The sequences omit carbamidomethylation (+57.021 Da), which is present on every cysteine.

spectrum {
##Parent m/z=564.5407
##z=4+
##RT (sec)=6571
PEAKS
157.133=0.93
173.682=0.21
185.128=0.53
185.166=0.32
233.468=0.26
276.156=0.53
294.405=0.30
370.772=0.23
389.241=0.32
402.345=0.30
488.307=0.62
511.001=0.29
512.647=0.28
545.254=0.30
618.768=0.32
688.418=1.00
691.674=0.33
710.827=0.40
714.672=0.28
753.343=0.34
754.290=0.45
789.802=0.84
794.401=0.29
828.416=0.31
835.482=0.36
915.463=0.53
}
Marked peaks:
m/z 276.16: y2+ +EK
m/z 389.24: y3+ +L
m/z 488.31: y4+ +V
m/z 688.42: y6+ +SI
m/z 835.48: y7+ +F
m/z 185.13: b2+ +LA
m/z 710.83: b13++
m/z 157.13: a2+
Potential peptides:
  LASVCHPKPGDEEFSIVLEK [0.90]
Chemical formula: C100H159N25O32S | Intensity explained: 43% | Source protein: Mucin-2 (Fcgbp, E9Q9C6) | Location: 2060-2079 | Measured neutral mass: 2254.134 Da | Termini: one end was not made by the enzyme

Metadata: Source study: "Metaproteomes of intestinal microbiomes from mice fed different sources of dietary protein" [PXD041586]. Peptides were generated by digestion with trypsin. Recorded with HCD fragmentation (instrument: Q Exactive HF).